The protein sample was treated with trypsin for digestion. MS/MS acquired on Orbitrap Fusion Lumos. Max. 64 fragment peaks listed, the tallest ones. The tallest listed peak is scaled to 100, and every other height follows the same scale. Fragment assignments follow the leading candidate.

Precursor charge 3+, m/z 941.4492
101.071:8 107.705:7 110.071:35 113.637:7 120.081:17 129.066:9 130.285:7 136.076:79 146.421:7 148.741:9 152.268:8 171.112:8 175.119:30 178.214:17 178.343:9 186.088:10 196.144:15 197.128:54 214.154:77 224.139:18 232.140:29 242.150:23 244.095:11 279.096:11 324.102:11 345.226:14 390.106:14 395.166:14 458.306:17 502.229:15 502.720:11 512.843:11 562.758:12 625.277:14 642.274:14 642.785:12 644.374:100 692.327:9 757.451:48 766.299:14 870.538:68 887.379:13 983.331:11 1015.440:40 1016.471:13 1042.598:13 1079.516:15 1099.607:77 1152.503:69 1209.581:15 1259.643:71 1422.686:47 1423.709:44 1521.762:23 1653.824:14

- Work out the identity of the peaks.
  [(175.119, "y1 +R"), (232.140, "y2 +G"), (345.226, "y3 +L"), (458.306, "y4 +L"), (644.374, "y6 +GE"), (757.451, "y7 +L"), (870.538, "y8 +L"), (1042.598, "y10 +GD"), (1099.607, "y11 +G"), (1259.643, "y12 +C(cam)"), (1422.686, "y13 +Y"), (1521.762, "y14 +V"), (1209.581, "y21 2+"), (242.150, "b2 +QL"), (1079.516, "y19-NH3 2+"), (224.139, "b2-H2O"), (502.229, "b4-H2O"), (887.379, "b7-H2O"), (1015.440, "b8-H2O"), (1152.503, "b9-H2O"), (642.274, "b10-H2O 2+"), (101.071, "a1"), (214.154, "a2"), (171.112, "LG internal"), (244.095, "DQ internal"), (279.096, "YD internal"), (324.102, "YC(cam) internal"), (390.106, "C(cam)GGD internal"), (395.166, "EQH internal"), (110.071, "imm. H"), (136.076, "imm. Y")]

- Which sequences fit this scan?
    QLYDQQEQHMVYC(cam)GGDLLGELLGR, probability 99%

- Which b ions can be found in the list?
  b2.

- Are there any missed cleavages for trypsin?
  No site was missed.

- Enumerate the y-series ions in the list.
  y1, y2, y3, y4, y6, y7, y8, y10, y11, y12, y13, y14 and y21.

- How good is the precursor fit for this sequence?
  Calculated m/z: 941.4461; error: +3.3 ppm.